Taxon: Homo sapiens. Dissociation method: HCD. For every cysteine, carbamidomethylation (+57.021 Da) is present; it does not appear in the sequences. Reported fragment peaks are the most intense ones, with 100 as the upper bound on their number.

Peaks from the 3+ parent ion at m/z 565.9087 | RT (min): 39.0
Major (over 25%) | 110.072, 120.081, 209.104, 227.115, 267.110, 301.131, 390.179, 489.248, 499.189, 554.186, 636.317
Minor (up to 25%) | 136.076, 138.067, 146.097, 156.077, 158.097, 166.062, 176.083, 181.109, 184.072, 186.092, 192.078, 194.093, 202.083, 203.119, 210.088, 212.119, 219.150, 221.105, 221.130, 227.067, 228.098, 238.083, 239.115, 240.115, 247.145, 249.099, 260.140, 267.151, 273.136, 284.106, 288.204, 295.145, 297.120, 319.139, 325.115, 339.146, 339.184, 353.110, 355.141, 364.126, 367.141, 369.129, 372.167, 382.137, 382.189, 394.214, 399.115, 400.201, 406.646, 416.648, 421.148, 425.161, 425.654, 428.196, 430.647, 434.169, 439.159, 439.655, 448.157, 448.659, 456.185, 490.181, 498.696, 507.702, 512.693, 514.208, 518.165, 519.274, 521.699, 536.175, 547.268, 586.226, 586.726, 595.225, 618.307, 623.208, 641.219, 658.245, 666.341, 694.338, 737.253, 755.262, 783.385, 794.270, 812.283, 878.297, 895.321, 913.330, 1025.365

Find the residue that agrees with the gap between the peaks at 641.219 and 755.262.
Gap: 114.043 | Match: asparagine (N) | Residue mass: 114.043

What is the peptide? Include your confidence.
HEDGDSNGTFFVYHA
Assignment confidence: very strong, 99%

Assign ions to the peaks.
imm(H) at 110.072 | imm(F) at 120.081 | imm(Y) at 136.076 | internal-SN-H2O at 184.072 | internal-SN at 202.083 | y(2)-H2O at 209.104 | internal-FV-CO at 219.150 | y(2) at 227.115 | a(2) at 239.115 | internal-FV at 247.145 | b(2)-H2O at 249.099 | b(2) at 267.110 | internal-FF-CO at 267.151 | internal-YH-CO at 273.136 | internal-FF at 295.145 | internal-YH at 301.131 | b(3)-H2O at 364.126 | b(7)-H2O^2 at 369.129 | y(3)-H2O at 372.167 | b(3) at 382.137 | y(3) at 390.179 | internal-FFV at 394.214 | internal-VYH at 400.201 | b(8)^2 at 406.646 | b(4)-H2O at 421.148 | b(4) at 439.159 | b(9)-NH3^2 at 448.659 | y(4) at 489.248 | b(10)-H2O^2 at 521.699 | b(5)-H2O at 536.175 | internal-FVYH at 547.268 | b(5) at 554.186 | b(6)-H2O at 623.208 | y(5) at 636.317 | b(6) at 641.219 | b(7)-H2O at 737.253 | b(7) at 755.262 | y(6) at 783.385 | b(8)-H2O at 794.270 | b(8) at 812.283 | b(9)-H2O at 895.321 | b(9) at 913.330

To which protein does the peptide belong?
Alpha-globin transcription factor CP2 (TFCP2, Q12800), residues 415 to 429.